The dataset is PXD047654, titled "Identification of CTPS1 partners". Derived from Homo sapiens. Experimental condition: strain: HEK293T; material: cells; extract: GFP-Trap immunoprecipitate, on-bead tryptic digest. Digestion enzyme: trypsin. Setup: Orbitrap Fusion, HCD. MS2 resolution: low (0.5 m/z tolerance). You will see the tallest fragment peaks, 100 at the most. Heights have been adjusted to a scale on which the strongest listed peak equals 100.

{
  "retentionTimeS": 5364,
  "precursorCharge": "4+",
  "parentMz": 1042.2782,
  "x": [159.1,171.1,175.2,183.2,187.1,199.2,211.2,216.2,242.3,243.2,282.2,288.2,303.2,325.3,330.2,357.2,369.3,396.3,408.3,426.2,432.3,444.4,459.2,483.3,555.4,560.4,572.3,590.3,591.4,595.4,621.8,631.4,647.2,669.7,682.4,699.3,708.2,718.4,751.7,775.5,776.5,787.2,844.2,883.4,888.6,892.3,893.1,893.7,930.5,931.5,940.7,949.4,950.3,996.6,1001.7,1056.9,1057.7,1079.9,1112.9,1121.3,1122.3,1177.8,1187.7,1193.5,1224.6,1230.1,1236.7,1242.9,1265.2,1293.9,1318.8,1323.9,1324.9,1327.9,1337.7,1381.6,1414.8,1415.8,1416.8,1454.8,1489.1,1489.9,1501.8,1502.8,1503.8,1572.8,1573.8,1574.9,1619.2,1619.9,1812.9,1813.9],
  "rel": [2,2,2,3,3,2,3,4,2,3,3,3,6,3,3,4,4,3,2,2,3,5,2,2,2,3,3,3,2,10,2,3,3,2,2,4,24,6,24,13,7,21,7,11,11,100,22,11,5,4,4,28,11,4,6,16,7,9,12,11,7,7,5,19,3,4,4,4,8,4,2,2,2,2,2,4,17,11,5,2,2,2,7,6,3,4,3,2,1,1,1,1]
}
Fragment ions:
- 175.2: y1 +R
- 303.2: y2 +Q
- 432.3: y3 +E
- 560.4: y4 +K
- 631.4: y5 +A
- 775.5: y7 +GS
- 888.6: y8 +L
- 1001.7: y9 +L
- 1414.8: y13
- 708.2: y13++
- 1501.8: y14 +S
- 751.7: y14++
- 1572.8: y15 +A
- 787.2: y15++
- 892.3: y17++ +PL
- 949.4: y18++ +N
- 1056.9: y20++ +SQ
- 1121.3: y21++ +E
- 1177.8: y22++ +I
- 1323.9: y24++ +YE
- 1381.6: y25++ +D
- 1489.1: y27++ +SK
- 1079.9: y29+++ +FL
- 187.1: b2 +AD
- 288.2: b3 +T
- 590.3: b6 +SSQ
- 647.2: b7 +G
- 930.5: b10 +ALV
- 1812.9: b17
- 357.2: b4-H2O
- 572.3: b6-H2O
- 1112.9: y30+++ or y21-NH3++
- 776.5: y7 iso1
- 1415.8: y13 iso1
- 1573.8: y15 iso1
- 1813.9: b17 iso1
Potential peptides:
#1 ADTSSQGALVFLSKDYEIESQNPLASPTNTLLGSAKEQR, probability 99%
Modifications: none
Molecular formula: C179H289N49O65
Theoretical neutral mass: 4165.0815 Da
Protein match: FMR1-interacting protein NUFIP2 (NUFIP2, Q7Z417)
Taxon: Homo sapiens
Precursor neutral mass: 4165.084 Da
Order not fixed by the main ion series: A1-D2, S4-Q6, A8-V10, F11-L12, S13-K14, Y16-E17, S20-Q21, P23-L24, P27-T30, G33-S34